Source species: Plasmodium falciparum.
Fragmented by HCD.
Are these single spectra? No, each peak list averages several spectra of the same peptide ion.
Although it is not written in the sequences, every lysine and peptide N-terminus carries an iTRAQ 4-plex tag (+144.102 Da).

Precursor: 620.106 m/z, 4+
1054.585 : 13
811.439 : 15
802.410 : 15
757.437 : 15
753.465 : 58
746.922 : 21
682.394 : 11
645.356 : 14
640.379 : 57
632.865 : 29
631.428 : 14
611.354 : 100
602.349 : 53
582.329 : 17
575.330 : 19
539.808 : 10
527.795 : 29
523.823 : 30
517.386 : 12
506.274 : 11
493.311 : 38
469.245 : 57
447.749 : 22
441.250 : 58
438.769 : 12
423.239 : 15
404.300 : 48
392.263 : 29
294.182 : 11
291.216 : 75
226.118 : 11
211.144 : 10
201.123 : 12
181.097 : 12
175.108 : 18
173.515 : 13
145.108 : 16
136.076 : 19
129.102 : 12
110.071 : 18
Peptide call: VFDEFKPLVEEPQNLIK (very strong)
Mods: only the fixed ones | Molecular formula: C108[13C]9H185N24[15N]3O31 | Calculated monoisotopic mass: 2476.3943 Da | Explained intensity: 28% | Bond coverage: 10 of 16 | Order not shown by the fragments: V1-D3, E4-K6, P7-L8, P12-Q13
Peak assignments: intact tag 145.108 | y1+ 291.216 | y2+ 404.300 | b3+ 506.274 | y3+ 517.386 | b6++ 527.795 | y4+ 631.428 | b8++ 632.865 | b9++ 682.394 | b10++ 746.922 | b11++ 811.439 | b6+ 1054.585